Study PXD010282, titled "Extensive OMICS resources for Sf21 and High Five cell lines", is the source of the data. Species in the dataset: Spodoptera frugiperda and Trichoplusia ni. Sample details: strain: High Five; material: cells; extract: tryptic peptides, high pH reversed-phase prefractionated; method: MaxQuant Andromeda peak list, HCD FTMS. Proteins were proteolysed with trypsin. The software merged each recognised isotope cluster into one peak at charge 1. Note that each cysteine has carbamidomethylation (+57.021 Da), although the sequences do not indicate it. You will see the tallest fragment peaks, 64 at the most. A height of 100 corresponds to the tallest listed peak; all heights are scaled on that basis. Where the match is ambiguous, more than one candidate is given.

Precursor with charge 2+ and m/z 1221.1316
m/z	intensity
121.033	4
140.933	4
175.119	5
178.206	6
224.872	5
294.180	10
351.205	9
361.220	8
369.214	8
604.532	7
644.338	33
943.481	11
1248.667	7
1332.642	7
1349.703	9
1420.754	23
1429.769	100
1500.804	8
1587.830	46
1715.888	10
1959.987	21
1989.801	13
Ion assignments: 175.119 y1 +R; 361.220 y3 +SV; 644.338 y6 +APD; 943.481 y9 +ALD; 1429.769 y13; 1500.804 y14 +A; 1587.830 y15 +S; 1715.888 y17 +GA; 1959.987 y19 +DE; 369.214 b4; 351.205 b4-H2O
Interpretation: GPLTIDEGASAPLYLALDAPDSVR (confidence 90%)
Monoisotopic mass: 2440.2486 Da
Error: +0.0 ppm
Bond coverage: 10 of 23
Protein: carbonyl reductase (NADPH) (LOC113497934, A0A7E5VZ36)
Organism: Trichoplusia ni
Neutral mass: 2440.249 Da